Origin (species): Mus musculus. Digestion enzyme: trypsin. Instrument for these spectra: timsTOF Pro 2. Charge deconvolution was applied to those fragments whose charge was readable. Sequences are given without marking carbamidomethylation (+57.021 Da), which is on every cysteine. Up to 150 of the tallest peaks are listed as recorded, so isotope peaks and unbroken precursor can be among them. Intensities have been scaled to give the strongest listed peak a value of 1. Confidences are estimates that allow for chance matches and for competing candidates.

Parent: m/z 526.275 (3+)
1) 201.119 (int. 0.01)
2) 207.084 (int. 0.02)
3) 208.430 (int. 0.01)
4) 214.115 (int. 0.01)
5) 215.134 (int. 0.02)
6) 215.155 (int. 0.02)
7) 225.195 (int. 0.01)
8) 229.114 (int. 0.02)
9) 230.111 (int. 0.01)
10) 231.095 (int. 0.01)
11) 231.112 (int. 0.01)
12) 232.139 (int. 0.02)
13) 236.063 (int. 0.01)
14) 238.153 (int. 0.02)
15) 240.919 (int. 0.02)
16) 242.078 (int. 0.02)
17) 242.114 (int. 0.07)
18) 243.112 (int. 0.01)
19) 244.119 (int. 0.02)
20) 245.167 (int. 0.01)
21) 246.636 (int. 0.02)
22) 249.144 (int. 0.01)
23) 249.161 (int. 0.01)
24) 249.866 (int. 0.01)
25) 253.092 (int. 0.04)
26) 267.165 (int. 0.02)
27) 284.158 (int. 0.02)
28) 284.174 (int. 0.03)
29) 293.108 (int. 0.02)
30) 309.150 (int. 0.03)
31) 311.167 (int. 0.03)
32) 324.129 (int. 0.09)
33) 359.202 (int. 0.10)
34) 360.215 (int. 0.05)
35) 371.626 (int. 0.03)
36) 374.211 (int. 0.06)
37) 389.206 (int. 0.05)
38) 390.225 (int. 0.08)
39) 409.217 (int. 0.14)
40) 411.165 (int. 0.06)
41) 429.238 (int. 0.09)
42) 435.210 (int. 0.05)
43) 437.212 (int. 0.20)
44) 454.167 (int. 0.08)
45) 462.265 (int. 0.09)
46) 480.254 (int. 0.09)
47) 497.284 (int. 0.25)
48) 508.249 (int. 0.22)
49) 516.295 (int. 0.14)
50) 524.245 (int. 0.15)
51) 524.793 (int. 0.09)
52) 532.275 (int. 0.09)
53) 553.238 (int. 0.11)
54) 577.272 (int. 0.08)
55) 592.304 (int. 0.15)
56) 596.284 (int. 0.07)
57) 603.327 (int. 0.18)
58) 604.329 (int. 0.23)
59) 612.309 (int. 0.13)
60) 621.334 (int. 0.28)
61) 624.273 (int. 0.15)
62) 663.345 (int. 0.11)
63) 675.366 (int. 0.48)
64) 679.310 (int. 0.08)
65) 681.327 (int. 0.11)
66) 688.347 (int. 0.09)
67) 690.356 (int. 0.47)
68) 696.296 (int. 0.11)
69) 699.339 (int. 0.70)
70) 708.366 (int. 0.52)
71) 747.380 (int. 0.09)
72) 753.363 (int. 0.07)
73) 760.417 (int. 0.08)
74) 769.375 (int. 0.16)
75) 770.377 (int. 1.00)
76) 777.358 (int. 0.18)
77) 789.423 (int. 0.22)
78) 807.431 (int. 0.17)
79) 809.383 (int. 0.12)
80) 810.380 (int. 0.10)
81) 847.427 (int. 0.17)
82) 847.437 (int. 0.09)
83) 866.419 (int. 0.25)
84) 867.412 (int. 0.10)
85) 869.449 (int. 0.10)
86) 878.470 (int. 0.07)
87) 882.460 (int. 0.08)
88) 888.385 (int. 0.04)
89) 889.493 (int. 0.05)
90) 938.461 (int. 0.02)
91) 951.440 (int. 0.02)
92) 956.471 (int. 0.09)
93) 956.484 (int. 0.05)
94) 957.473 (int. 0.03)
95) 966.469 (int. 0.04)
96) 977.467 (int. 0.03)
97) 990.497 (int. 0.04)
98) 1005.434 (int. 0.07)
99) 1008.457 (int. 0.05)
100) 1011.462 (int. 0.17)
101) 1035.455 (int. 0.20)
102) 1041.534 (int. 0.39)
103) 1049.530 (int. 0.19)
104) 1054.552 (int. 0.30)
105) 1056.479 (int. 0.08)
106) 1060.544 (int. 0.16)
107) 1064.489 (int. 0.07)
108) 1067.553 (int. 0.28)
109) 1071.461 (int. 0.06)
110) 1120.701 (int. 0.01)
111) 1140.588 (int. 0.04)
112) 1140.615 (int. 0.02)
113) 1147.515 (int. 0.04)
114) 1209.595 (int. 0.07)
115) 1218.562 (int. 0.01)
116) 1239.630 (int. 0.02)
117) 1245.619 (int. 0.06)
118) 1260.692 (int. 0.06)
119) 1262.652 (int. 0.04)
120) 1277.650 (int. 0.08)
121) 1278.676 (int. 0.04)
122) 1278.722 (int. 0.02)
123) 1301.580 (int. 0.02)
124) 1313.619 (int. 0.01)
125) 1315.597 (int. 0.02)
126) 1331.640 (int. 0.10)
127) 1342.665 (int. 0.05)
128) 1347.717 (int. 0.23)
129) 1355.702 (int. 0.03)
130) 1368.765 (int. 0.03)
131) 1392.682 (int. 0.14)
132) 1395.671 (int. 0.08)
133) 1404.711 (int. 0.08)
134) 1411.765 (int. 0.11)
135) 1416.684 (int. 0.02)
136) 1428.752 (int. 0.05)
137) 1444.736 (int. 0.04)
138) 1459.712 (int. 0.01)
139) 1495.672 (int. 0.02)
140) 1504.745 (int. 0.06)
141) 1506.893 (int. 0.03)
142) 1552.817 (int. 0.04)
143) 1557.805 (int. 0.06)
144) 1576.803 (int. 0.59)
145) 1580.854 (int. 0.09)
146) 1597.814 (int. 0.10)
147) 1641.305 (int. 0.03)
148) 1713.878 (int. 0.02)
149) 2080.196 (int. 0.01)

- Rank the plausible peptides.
  ALDHAISVASDHNVK
Match confidence: 99%

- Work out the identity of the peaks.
  249.144 -> y4++ | 311.167 -> b6++ | 324.129 -> internal DHA | 409.217 -> a4+ | 437.212 -> b4+ | 454.167 -> internal SDHN | 480.254 -> y4-NH3+ | 497.284 -> y4+ | 508.249 -> b5+ | 603.327 -> b6-H2O+ | 612.309 -> y5+ | 621.334 -> b6+ | 681.327 -> y6-H2O+ | 690.356 -> b7-H2O+ | 699.339 -> y6+ | 708.366 -> b7+ | 770.377 -> y7+ | 789.423 -> b8-H2O+ | 807.431 -> b8+ | 869.449 -> y8+ | 878.470 -> b9+ | 938.461 -> y9-H2O+ | 956.484 -> y9+ | 1140.588 -> y11+ | 1277.650 -> y12+ | 1313.619 -> b13-H2O+ | 1331.640 -> b13+ | 1392.682 -> y13+ | 1576.803 -> prec+

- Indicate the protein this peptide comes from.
  PAX3- and PAX7-binding protein 1 (Paxbp1, P58501), residues 896 to 910.

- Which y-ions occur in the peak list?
  y4, y5, y6, y7, y8, y9, y11, y12 and y13.